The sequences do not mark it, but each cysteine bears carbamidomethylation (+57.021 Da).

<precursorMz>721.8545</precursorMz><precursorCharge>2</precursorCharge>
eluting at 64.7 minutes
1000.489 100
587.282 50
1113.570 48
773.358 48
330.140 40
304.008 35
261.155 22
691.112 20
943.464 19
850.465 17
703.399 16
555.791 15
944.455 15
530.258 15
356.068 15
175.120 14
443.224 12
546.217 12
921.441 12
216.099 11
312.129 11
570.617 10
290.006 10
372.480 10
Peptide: NSQLGGLWGPEER (99%)
Chemical formula: C62H95N19O21; Mass error: -0.4 ppm; Matched intensity: 64%; Bond coverage: 7 of 12; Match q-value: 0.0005; From protein: Galectin (lgals3a, A0AB13A476); Residues: 292-304; Species: Danio rerio; Residues the ladder does not order: N1-Q3, G6-L7, P10-E12
Peaks accounted for:
175.120 y1
530.258 y4
587.282 y5
773.358 y6
943.464 y8
1000.489 y9
1113.570 y10
330.140 b3
443.224 b4
312.129 b3-18
216.099 int(SQ)

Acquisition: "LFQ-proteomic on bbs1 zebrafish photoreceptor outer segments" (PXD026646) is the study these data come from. The material is from Danio rerio. Sample details: material: photoreceptor outer segments (retina); genotype: wild type sibling; time: adult, 5 months; extract: sucrose gradient enriched outer segments. The proteins had been digested by trypsin. Instrument used: Q Exactive HF. Fragmentation used: HCD.